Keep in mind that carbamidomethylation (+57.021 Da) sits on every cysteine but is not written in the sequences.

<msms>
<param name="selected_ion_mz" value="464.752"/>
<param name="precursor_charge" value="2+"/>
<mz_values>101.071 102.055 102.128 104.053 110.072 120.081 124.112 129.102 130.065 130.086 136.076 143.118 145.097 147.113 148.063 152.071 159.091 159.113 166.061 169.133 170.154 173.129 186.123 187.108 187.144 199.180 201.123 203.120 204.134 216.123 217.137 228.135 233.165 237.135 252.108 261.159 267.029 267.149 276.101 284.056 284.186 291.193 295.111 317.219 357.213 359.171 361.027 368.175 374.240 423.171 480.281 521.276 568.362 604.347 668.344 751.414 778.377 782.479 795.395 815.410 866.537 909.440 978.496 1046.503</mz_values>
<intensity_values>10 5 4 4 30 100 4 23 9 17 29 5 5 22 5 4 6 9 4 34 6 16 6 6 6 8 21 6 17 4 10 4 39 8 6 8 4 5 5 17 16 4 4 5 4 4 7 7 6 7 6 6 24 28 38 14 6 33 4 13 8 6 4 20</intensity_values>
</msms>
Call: LFFM[Oxidation]QVK
Confidence: 99%
Modified residues: oxidation on M4
Elemental formula: C45H69N9O10S
Calculated monoisotopic mass: 927.4888 Da
Explained intensity: 42%
Cleavages seen: 5 of 6
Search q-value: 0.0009
Source protein: Ezrin b isoform X1 (ezrb, A0AC58I3R5)
Protein positions: 101-107
Neutral mass: 927.489 Da
Order not shown by the fragments: Q5-V6
Labelled peaks:
m/z 101.071: Imm-Q
m/z 104.053: Imm-M
m/z 120.081: Imm-F
m/z 129.102: y(1)-H2O
m/z 130.086: y(1)-NH3
m/z 147.113: y(1)
m/z 233.165: a(2)
m/z 261.159: b(2)
m/z 357.213: y(3)-NH3
m/z 374.240: y(3)
m/z 423.171: int(FM[Oxidation]Q)
m/z 521.276: y(4)
m/z 604.347: y(5)-CH4SO
m/z 668.344: y(5)
m/z 751.414: y(6)-CH4SO
m/z 815.410: y(6)

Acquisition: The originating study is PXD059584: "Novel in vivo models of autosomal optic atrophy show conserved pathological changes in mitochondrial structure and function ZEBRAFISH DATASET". The origin of the sample is Danio rerio. The sample: material: larval heads. The proteins were cleaved with trypsin. Source instrument: Q Exactive. Fragment m/z values are singly charged equivalents where a charge could be assigned, and as recorded otherwise.